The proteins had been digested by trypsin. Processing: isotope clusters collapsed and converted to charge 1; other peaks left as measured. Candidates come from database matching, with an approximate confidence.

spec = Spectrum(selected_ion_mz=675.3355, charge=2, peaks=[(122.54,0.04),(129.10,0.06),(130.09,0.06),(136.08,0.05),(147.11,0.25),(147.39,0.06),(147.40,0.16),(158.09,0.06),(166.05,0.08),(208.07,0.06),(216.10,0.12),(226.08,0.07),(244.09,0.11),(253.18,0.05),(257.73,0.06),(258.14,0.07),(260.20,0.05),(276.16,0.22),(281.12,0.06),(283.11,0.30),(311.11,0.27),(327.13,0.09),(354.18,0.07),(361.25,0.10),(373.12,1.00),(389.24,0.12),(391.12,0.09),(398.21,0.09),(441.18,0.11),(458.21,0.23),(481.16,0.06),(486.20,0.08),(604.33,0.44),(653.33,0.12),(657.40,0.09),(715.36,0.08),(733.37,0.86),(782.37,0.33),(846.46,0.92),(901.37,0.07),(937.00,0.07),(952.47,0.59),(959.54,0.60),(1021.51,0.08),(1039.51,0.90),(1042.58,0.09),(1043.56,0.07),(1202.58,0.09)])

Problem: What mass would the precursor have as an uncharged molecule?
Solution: From (m/z − 1.00728) × 2 we get 1348.656 Da.

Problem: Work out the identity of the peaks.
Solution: 147.11 is y1 +K, 276.16 is y2 +E, 389.24 is y3 +I, 604.33 is y5 +SQ, 733.37 is y6 +E, 846.46 is y7 +L, 959.54 is y8 +L, 244.09 is b2 +EN, 391.12 is b3 +M[+15.9949], 129.10 is y1-H2O, 130.09 is y1-NH3, 258.14 is y2-H2O, 715.36 is y6-H2O, 1042.58 is y9-CH4SO, 226.08 is b2-H2O, 327.13 is b3-CH4SO, 373.12 is b3-H2O, 486.20 is b4-H2O, 216.10 is a2

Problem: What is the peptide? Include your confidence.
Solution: ENM[+15.9949]LLESQIEK - very strong

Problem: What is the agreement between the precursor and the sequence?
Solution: Calculation gives m/z 675.3345, hence an error of +1.5 ppm.

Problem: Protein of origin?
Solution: Methionine synthase reductase (LOC113505823, A0A7E5WWD1, Trichoplusia ni), residues 277 to 287.

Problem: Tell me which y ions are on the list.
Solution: y1, y2, y3, y5, y6, y7 and y8.

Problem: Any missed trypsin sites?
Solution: None.